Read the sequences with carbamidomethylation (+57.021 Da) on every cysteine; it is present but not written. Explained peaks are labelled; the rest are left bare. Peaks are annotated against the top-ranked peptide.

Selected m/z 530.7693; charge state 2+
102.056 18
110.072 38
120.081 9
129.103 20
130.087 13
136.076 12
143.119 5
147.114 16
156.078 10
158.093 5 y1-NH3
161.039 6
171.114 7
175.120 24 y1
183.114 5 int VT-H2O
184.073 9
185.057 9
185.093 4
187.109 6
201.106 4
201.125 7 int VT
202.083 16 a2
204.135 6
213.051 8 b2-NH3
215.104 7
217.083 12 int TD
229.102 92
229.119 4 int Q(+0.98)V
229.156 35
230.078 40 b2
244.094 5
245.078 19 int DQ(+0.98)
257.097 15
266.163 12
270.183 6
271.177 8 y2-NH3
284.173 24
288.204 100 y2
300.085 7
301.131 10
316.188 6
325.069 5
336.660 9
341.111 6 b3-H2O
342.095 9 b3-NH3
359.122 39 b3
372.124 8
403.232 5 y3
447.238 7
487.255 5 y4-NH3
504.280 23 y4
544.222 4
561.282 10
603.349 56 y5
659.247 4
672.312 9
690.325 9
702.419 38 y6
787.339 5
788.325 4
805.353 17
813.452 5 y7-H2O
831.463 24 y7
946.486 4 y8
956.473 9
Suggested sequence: NDQ(+0.98)VVTDLR 99%
Modifications: deamidation on Q3 | Molecular formula: C43H73N13O18 | Precursor mass error: +4.1 ppm | Intensity explained: 48% | Backbone bonds with an ion: 8 of 8 | Species: Homo sapiens | Residues whose order the peaks leave open: none

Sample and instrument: The material is from Homo sapiens. Conditions of this sample: clinical group: histologically normal; time: adult; material: liver; extract: basic reversed-phase peptide fractionation; method: basic reversed-phase fractionation, LTQ Orbitrap Velos; fraction: 05. The proteins underwent trypsin digestion. Fragmentation | HCD.